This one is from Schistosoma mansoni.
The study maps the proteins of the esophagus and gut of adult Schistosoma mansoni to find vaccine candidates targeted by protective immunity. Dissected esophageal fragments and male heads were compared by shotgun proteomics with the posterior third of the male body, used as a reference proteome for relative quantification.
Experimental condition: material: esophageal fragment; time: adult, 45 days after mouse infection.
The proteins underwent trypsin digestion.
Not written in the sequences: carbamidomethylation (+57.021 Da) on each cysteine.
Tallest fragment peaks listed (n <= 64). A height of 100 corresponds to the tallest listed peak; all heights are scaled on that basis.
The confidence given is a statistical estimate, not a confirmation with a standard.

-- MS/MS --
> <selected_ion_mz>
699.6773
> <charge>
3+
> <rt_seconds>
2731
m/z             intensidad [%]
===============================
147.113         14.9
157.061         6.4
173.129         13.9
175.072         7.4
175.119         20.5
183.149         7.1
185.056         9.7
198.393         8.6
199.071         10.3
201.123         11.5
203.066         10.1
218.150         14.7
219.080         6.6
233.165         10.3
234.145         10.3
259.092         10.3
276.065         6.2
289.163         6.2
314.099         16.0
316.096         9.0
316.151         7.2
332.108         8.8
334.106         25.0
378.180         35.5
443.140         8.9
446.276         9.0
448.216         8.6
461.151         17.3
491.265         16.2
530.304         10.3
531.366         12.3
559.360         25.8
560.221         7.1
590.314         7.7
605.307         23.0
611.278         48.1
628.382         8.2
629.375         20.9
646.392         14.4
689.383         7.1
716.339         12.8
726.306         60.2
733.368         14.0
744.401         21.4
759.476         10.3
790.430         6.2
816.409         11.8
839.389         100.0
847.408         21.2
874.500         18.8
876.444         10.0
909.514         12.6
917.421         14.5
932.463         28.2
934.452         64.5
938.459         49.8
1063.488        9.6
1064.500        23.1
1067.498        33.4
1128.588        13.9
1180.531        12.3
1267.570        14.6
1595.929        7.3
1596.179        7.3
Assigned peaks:
y3	378.180
b5	559.360
y5	605.307
y7	847.408
b8	874.500
y4	491.265
y1	147.113
y2	218.150
y8-NH3	917.421
b6	646.392
y6	733.368
y6-NH3	716.339
a5	531.366
y2-NH3	201.123
b7	759.476
y9	1063.488
b4	446.276
b6-H2O	628.382
SID internal	316.151
Assignment: KVAFISIDCESNQNLCAK
Chance of being right: 99%
Mass error: +3.3 ppm
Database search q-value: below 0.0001
Protein: Putative thioredoxin-like protein (A0A3Q0KNS8)
Residues: 76-93
Protein's organism: Schistosoma mansoni